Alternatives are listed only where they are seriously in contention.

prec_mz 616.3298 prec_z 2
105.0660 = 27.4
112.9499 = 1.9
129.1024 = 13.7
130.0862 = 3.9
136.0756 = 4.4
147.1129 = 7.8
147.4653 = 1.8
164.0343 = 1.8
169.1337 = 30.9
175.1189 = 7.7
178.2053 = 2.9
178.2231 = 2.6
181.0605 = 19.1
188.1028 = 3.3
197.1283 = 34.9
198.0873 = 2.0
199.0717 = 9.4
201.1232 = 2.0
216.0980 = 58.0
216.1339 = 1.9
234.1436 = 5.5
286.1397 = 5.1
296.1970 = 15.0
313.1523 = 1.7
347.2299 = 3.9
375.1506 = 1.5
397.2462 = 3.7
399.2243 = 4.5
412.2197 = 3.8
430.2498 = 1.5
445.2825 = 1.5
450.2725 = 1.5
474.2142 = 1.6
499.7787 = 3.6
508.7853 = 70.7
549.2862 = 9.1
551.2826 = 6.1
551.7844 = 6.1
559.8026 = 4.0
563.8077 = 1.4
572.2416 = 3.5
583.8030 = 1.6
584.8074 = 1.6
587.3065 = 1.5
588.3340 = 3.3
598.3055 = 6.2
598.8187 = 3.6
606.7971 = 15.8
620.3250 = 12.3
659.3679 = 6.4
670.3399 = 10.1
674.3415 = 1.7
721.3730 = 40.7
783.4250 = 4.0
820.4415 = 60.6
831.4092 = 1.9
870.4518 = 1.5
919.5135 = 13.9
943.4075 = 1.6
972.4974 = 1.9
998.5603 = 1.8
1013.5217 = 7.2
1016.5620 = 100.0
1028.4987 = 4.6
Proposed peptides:
- SQPVVTASDISK | 99%
Modifications: none | Elemental formula: C52H90N14O20 | Mass error: -0.4 ppm | Explained intensity: 74% | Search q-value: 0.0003 | Precursor neutral mass: 1230.645 Da | Termini: one end was not made by the enzyme | Order not shown by the fragments: S1-Q2, S8-D9
Ion assignments: 147.1129 y(1); 234.1436 y(2); 347.2299 y(3); 549.2862 y(5); 620.3250 y(6); 721.3730 y(7); 820.4415 y(8); 919.5135 y(9); 1016.5620 y(10); 508.7853 y(10)++; 216.0980 b(2); 313.1523 b(3); 412.2197 b(4); 129.1024 y(1)-H2O; 130.0862 y(1)-NH3; 216.1339 y(2)-H2O; 998.5603 y(10)-H2O; 499.7787 y(10)-H2O++; 563.8077 y(11)-H2O++; 198.0873 b(2)-H2O; 199.0717 b(2)-NH3; 188.1028 a(2); 169.1337 internal-PV-CO; 197.1283 internal-PV; 201.1232 internal-VT; 296.1970 internal-PVV; 375.1506 internal-TASD; 397.2462 internal-PVVT

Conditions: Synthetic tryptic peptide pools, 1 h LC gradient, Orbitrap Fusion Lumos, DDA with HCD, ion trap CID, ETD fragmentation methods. MS2 fragmentation method: HCD. No biological sample was used; the peptides were synthesised.